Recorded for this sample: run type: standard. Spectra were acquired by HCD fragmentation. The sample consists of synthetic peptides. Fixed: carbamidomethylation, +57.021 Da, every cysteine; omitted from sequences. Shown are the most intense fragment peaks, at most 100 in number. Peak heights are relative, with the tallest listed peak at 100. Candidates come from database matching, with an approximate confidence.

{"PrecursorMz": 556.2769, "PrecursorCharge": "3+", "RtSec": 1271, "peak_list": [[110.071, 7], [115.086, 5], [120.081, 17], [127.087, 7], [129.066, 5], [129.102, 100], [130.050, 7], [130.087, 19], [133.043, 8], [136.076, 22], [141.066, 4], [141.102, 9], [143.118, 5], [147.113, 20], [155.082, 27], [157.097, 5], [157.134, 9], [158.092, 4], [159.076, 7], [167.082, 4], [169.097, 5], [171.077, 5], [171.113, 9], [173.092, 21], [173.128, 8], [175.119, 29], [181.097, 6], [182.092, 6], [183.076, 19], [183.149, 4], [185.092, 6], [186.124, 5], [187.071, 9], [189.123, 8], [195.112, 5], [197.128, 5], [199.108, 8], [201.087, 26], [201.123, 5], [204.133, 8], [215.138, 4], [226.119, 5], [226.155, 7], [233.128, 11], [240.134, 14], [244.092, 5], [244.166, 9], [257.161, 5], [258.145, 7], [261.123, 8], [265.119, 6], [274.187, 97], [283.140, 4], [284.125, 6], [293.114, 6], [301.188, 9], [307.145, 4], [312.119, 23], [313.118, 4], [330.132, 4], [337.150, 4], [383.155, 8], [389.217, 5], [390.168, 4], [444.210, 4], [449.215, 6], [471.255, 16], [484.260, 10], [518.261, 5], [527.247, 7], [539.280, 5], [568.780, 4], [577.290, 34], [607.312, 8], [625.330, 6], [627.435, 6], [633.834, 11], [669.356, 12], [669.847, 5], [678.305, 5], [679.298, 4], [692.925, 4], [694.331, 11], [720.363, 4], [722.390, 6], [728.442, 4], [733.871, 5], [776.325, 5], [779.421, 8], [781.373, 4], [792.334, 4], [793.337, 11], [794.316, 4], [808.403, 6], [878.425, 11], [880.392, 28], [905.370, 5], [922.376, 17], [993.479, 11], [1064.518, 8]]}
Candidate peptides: {"EAEALGEGNGPPRDVR": 0.99}
Formula: C68H111N23O26
Theoretical neutral mass: 1665.8071 Da
Mass error: +1.1 ppm
What each peak is: y1 = 175.119 | y2 = 274.187 | y3 = 389.217 | y3^2 = 195.112 | y9^2 = 484.260 | y11^2 = 577.290 | y12^2 = 633.834 | y13^2 = 669.356 | y14^2 = 733.871 | b2 = 201.087 | b3 = 330.132 | y1-17 = 158.092 | y2-17 = 257.161 | y6-17 = 722.390 | y7-17 = 779.421 | y11-17^2 = 568.780 | b2-18 = 183.076 | b3-18 = 312.119 | b4-18 = 383.155 | a2 = 173.092 | internal GEG = 244.092